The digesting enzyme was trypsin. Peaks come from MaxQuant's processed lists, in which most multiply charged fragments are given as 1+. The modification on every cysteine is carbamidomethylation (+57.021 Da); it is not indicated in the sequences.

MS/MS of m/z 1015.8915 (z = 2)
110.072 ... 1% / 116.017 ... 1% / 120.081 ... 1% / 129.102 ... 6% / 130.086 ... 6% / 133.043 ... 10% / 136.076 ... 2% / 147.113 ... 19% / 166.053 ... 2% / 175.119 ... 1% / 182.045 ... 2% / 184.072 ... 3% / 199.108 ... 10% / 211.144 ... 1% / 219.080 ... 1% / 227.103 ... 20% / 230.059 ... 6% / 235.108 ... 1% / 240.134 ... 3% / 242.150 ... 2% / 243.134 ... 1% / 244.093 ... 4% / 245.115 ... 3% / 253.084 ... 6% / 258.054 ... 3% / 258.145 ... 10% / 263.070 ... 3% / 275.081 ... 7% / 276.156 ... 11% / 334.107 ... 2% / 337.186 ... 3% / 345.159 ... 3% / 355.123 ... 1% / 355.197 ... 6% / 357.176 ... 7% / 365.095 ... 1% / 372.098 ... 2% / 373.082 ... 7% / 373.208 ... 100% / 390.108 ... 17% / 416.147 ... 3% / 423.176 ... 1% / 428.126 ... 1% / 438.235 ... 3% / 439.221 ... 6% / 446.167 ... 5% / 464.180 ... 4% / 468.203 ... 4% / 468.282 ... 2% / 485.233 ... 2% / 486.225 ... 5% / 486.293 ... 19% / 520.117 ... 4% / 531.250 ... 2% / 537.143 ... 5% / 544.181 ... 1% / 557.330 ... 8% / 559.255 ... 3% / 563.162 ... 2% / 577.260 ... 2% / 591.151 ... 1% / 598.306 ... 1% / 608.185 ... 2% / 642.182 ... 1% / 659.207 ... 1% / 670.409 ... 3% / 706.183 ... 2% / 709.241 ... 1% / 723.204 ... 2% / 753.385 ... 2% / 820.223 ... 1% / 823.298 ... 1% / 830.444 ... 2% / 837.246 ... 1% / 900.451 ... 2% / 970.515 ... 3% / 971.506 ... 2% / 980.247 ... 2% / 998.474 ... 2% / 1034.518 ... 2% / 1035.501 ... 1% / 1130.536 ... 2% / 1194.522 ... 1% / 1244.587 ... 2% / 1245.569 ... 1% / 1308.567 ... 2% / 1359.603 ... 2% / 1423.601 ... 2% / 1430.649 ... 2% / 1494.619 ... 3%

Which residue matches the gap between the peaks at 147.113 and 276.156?
The gap equals 129.043 and corresponds to glutamate (E), which has a residue mass of 129.043.

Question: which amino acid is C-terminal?
K, that is, lysine.

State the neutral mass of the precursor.
Using (m/z − 1.00728) × 2, the mass is 2029.768 Da.

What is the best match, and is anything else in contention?
CNDM[Oxidation]ADNCGM[Oxidation]CLALPEK - very high

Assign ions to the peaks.
y3 373.208; internal PE 227.103; y1 147.113; y4 486.293; b3 390.108; y2 276.156; a1 133.043; internal PE-CO 199.108; y2-H2O 258.145; y5 557.330; b2 275.081; b3-NH3 373.082; y1-H2O 129.102; y3-H2O 355.197; y1-NH3 130.086; b4 537.143; b4-NH3 520.117; internal DM[Oxidation] 263.070; b2-NH3 258.054; y6 670.409; internal CLA 345.159; y7 830.444; y12 1423.601; y4-H2O 468.282; y10-CH4SO 1130.536; y12-CH4SO 1359.603; b5 608.185; b6 723.204; y11 1308.567; internal DM[Oxidation]A 334.107; y13-CH4SO 1430.649; b3-H2O 372.098; b6-NH3 706.183; b8-NH3 980.247; b5-CH4SO 544.181; internal CGM[Oxidation] 365.095; y10 1194.522; b6-CH4SO 659.207; b7-NH3 820.223; internal M[Oxidation]A 219.080; internal LP 211.144; b7 837.246; b5-NH3 591.151

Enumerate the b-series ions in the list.
b2, b3, b4, b5, b6 and b7.

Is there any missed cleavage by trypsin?
No missed cleavages.

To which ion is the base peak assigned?
You are looking at y3 at m/z 373.208, which corresponds to the last 3 residues (PEK), charge 1+.